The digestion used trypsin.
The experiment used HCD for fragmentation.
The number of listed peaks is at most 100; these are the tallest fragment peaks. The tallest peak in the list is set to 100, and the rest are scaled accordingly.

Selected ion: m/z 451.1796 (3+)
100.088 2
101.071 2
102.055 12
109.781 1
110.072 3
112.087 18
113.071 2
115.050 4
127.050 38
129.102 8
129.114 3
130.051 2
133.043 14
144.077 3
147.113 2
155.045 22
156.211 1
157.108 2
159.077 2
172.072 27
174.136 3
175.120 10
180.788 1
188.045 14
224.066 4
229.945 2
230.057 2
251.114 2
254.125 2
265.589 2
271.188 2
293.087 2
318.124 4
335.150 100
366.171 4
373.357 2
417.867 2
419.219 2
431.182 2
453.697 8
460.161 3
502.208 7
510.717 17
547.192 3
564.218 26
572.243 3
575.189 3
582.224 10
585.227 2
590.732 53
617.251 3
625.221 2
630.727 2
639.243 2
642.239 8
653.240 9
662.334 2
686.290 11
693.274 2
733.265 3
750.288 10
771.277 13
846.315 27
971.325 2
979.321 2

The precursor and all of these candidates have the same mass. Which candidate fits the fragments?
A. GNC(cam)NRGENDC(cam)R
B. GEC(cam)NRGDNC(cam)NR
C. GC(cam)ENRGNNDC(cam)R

Final answer: A, GNC(cam)NRGENDC(cam)R. Matched b and y ion counts: 9 for A, 2 for B and 4 for C.

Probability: 0.99
Fragment assignments:
335.150,y2
590.732,y9++
172.072,b2
564.218,y4
155.045,b2-NH3
112.087,imm(R-NH3)
510.717,y8++
133.043,imm(C(cam))
771.277,b7-NH3
102.055,imm(E)
582.224,y9-NH3++
175.120,y1
750.288,y6
642.239,b6-NH3
453.697,y7++
502.208,y8-NH3++
318.124,y2-NH3
547.192,y4-NH3
129.114,imm(R)
733.265,y6-NH3
144.077,a2
431.182,C(cam)NR internal
585.227,b5-NH3
157.108,y1-H2O
639.243,y10-NH3++
693.274,y5